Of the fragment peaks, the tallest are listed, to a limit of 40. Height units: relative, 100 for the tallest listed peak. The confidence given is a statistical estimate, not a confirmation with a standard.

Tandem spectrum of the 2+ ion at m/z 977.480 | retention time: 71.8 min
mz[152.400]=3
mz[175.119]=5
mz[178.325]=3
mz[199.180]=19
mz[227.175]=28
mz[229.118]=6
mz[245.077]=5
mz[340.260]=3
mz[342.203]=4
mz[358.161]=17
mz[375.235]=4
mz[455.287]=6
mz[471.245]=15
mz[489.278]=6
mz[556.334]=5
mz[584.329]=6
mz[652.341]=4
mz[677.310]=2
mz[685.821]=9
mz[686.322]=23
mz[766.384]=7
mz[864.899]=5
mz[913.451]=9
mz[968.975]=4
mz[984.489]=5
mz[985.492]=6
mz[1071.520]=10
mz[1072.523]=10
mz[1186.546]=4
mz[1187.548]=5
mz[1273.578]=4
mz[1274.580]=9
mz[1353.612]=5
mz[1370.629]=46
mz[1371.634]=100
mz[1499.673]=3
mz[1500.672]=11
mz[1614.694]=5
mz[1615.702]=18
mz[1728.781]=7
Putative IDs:
#1 LLLDEPSDSAFNYNSIR [0.99]
Modifications: none | Formula: C86H132N22O30 | Theoretical neutral mass: 1952.9480 Da | Matched intensity: 60% | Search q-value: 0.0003
Matched peaks: {"1370.629": "y12", "227.175": "b2", "199.180": "a2", "358.161": "internal LDE", "471.245": "internal LLDE", "1072.523": "y9 iso1", "1071.520": "y9", "913.451": "y7", "685.821": "y12++", "766.384": "y6", "584.329": "b5", "229.118": "internal LD", "455.287": "b4", "985.492": "y8 iso1", "489.278": "y4", "984.489": "y8", "1187.548": "y10 iso1", "175.119": "y1", "556.334": "a5", "1353.612": "y12-NH3", "1614.694": "y14", "245.077": "internal DE", "342.203": "internal LLD", "652.341": "y5", "1273.578": "y11", "375.235": "y3", "1186.546": "y10", "968.975": "p-NH3++", "340.260": "b3", "1499.673": "y13", "677.310": "y12-NH3++"}

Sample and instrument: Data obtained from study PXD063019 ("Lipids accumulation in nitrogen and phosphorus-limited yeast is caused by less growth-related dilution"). Species in the dataset: Yarrowia lipolytica and Rhodotorula toruloides. Recorded for this sample: strain: IFO0880; material: cells; method: label-free data-dependent acquisition, Orbitrap Fusion Lumos. For digestion, trypsin was used. Frag. method: HCD.